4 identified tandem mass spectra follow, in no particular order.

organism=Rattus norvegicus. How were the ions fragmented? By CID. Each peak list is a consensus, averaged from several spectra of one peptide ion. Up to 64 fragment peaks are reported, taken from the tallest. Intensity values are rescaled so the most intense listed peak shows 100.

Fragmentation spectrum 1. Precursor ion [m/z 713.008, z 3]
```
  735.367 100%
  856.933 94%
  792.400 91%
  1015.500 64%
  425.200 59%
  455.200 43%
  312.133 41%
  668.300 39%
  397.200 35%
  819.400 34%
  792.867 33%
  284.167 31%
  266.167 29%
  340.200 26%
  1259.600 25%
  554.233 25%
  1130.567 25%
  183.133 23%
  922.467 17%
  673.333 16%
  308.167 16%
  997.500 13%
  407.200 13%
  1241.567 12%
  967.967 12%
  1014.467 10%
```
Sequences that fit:
1. Q(pyro)AEIENPLEDPVTGDYVHK, 0.90
Modified residues: cyclisation to pyroglutamate on Q1
Organism: Rattus norvegicus
Order not fixed by the main ion series: Q1-I4, P7-L8, P11-V12, T13-V17, H18-K19
Peak identities:
```
  735.367 100% = y(13)²⁺
  856.933 94% = y(15)²⁺
  792.400 91% = y(14)²⁺
  1015.500 64% = y(9)
  425.200 59% = b(4)
  455.200 43% = ?
  312.133 41% = ?
  668.300 39% = b(6)
  397.200 35% = ?
  819.400 34% = y(7)
  792.867 33% = ?
  284.167 31% = y(2)
  266.167 29% = ?
  340.200 26% = ?
  1259.600 25% = y(11)
  554.233 25% = b(5)
  1130.567 25% = y(10)
  183.133 23% = ?
  922.467 17% = ?
  673.333 16% = ?
  308.167 16% = ?
  997.500 13% = y(9)-H2O
  407.200 13% = b(4)-H2O
  1241.567 12% = y(11)-H2O
  967.967 12% = ?
  1014.467 10% = ?
```

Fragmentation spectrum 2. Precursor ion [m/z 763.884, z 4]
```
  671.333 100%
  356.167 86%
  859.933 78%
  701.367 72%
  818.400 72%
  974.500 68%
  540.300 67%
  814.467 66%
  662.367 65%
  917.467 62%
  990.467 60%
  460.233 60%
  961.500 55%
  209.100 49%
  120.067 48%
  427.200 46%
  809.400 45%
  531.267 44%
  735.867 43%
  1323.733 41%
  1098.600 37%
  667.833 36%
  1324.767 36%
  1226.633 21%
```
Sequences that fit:
1. AHFAIMFVGVNM(ox)TFFPQHFLGLAGMPR, 0.99
Modified residues: oxidation on M12
Organism: Rattus norvegicus
Order not fixed by the main ion series: A1-H2, N11-M12, G21-L22, G24-R27
Peak identities:
```
  671.333 100% = b(6)
  356.167 86% = b(3)
  859.933 78% = y(15)²⁺
  701.367 72% = y(7)
  818.400 72% = b(7)
  974.500 68% = b(9)
  540.300 67% = b(5)
  814.467 66% = y(8)
  662.367 65% = y(12)²⁺
  917.467 62% = b(8)
  990.467 60% = y(17)²⁺
  460.233 60% = y(4)
  961.500 55% = y(9)
  209.100 49% = b(2)
  120.067 48% = ?
  427.200 46% = b(4)
  809.400 45% = y(14)²⁺
  531.267 44% = y(5)
  735.867 43% = y(13)²⁺
  1323.733 41% = y(12)
  1098.600 37% = y(10)
  667.833 36% = b(12)²⁺
  1324.767 36% = ?
  1226.633 21% = y(11)
```

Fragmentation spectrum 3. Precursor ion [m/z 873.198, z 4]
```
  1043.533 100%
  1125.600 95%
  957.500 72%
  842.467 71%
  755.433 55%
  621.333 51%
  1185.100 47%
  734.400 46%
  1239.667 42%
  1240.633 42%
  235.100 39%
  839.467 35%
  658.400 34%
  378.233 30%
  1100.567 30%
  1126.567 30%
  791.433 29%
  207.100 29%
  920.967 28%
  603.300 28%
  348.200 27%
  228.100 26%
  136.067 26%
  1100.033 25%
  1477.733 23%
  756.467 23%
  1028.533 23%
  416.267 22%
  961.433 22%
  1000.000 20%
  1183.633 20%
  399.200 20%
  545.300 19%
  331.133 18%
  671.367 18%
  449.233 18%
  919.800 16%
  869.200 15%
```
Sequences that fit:
1. AYITTALGGLC(cam)GLISSAYSITHNPADSPLEAVAR, 0.99
Modified residues: carbamidomethylation on C11
Organism: Rattus norvegicus
Order not fixed by the main ion series: A1-Y2, T5-A6, G9-C11, G12-L13, S16-A17, Y18-I20, T21-H22, A31-R34
Peak identities:
```
  1043.533 100% = y(20)²⁺
  1125.600 95% = y(11)
  957.500 72% = y(9)
  842.467 71% = y(8)
  755.433 55% = y(7)
  621.333 51% = b(6)
  1185.100 47% = y(23)²⁺
  734.400 46% = b(7)
  1239.667 42% = y(12)
  1240.633 42% = ?
  235.100 39% = b(2)
  839.467 35% = ?
  658.400 34% = y(6)
  378.233 30% = y(7)²⁺
  1100.567 30% = ?
  1126.567 30% = ?
  791.433 29% = b(8)
  207.100 29% = ?
  920.967 28% = y(17)²⁺
  603.300 28% = b(6)-H2O
  348.200 27% = b(3)
  228.100 26% = ?
  136.067 26% = ?
  1100.033 25% = y(21)²⁺
  1477.733 23% = y(14)
  756.467 23% = ?
  1028.533 23% = y(10)
  416.267 22% = y(4)
  961.433 22% = ?
  1000.000 20% = y(19)²⁺
  1183.633 20% = ?
  399.200 20% = ?
  545.300 19% = y(5)
  331.133 18% = ?
  671.367 18% = ?
  449.233 18% = b(4)
  919.800 16% = ?
  869.200 15% = ?
```

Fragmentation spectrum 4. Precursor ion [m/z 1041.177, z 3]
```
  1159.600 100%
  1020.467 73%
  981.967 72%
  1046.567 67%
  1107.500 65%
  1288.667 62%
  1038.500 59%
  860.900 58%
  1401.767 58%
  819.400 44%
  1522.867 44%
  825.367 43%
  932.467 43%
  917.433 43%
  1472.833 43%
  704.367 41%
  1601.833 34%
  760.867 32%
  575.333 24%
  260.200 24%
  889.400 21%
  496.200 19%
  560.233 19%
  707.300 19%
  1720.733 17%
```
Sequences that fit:
1. ESHSHESLLSPSSAAEALELNLDEDSIIK, 0.99
Modified residues: none
Organism: Rattus norvegicus
Order not fixed by the main ion series: E1-E6, S7-L9, P11-A15, D25-I27, I28-K29
Peak identities:
```
  1159.600 100% = y(10)
  1020.467 73% = b(9)
  981.967 72% = b(19)²⁺
  1046.567 67% = y(9)
  1107.500 65% = b(10)
  1288.667 62% = y(11)
  1038.500 59% = b(20)²⁺
  860.900 58% = b(17)²⁺
  1401.767 58% = y(12)
  819.400 44% = y(7)
  1522.867 44% = ?
  825.367 43% = b(16)²⁺
  932.467 43% = y(8)
  917.433 43% = b(18)²⁺
  1472.833 43% = y(13)
  704.367 41% = y(6)
  1601.833 34% = y(14)
  760.867 32% = b(15)²⁺
  575.333 24% = y(5)
  260.200 24% = y(2)
  889.400 21% = b(8)-H2O
  496.200 19% = ?
  560.233 19% = b(5)-H2O
  707.300 19% = b(6)
  1720.733 17% = b(17)
```